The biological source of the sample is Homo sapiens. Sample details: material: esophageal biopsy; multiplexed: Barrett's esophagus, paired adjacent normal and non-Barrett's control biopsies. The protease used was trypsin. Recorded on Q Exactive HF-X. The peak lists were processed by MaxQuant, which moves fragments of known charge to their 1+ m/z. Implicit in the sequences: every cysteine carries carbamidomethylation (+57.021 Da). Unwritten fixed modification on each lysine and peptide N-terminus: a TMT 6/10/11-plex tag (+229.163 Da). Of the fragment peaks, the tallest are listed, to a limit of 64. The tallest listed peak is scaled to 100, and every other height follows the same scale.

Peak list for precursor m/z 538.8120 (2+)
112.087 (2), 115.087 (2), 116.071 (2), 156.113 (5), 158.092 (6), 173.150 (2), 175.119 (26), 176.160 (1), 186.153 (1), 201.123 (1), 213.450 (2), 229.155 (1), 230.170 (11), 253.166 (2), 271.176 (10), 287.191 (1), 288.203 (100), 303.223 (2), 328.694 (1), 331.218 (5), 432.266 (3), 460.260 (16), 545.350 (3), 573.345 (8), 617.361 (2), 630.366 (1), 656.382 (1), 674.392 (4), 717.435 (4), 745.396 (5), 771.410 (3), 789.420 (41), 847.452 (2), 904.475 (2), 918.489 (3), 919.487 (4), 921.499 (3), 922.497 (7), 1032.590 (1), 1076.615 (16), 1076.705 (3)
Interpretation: TEITDLR 98%
Modified residues: only the fixed ones; Molecular formula: C43[13C]4H82N11[15N]O16; Error: +1.7 ppm; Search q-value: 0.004; Protein: Keratin, type I cytoskeletal 15 (KRT15, P19012); Position in protein: 320-326; Species: Homo sapiens; Observed mass: 1075.609 Da
Ions assigned: 112.09 -> Imm-R-NH3; 158.09 -> y1-NH3; 175.12 -> y1; 230.17 -> tag ion; 271.18 -> y2-NH3; 288.20 -> y2; 303.22 -> a1; 331.22 -> b1; 432.27 -> a2; 460.26 -> b2; 545.35 -> a3; 573.35 -> b3; 617.36 -> y5; 656.38 -> b4-H2O; 674.39 -> b4; 771.41 -> b5-H2O; 789.42 -> b5; 1076.62 -> prec